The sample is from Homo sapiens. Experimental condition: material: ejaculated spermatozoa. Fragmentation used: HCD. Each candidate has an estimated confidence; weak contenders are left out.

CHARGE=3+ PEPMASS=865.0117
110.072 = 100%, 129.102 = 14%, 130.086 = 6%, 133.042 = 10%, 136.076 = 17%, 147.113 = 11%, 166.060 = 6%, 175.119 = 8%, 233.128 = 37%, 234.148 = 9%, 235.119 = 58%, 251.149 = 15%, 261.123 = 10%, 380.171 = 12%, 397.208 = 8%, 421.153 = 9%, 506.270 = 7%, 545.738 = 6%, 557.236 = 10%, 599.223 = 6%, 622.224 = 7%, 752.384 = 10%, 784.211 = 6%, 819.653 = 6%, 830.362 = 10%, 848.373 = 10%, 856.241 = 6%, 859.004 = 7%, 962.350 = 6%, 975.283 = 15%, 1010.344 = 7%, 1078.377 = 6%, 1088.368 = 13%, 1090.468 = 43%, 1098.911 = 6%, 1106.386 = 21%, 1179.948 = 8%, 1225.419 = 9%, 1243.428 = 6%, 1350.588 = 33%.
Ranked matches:
1. HPYC(cam)C(cam)C(cam)DLHPYPYC(cam)LC(cam)YSK - 0.99
Modified residues: carbamidomethylation on C4, carbamidomethylation on C5, carbamidomethylation on C6, carbamidomethylation on C14 and carbamidomethylation on C16 | Formula: C113H157N29O32S5 | Theoretical neutral mass: 2592.0153 Da | Mass error: -0.8 ppm | Bond coverage: 10 of 18 | Protein: Outer dense fiber protein 1 (ODF1, Q14990) | Protein positions: 42-60 | Species: Homo sapiens | Measured neutral mass: 2592.013 Da | Stretches of unproven order: H1-P2, Y3-L8, P10-Y11, P12-Y13
Fragment ions: y1 147.113 | y2 234.148 | y3 397.208 | y4 557.236 | y6 830.362 | y8 1090.468 | y8 2+ 545.738 | y10 1350.588 | y17 2+ 1179.948 | b2 235.119 | b8 1106.386 | b9 1243.428 | b9 2+ 622.224 | b14 2+ 962.350 | b16 2+ 1098.911 | y1-H2O 129.102 | y1-NH3 130.086 | b3-H2O 380.171 | b7-H2O 975.283 | b8-H2O 1088.368 | b9-H2O 1225.419 | precursor-H2O 3+ 859.004 | internal PY-CO 233.128 | internal LH 251.149 | internal PY 261.123 | internal PYC(cam) 421.153 | internal PYC(cam)C(cam)C(cam)D 856.241 | immonium H 110.072 | immonium C(cam) 133.042 | immonium Y 136.076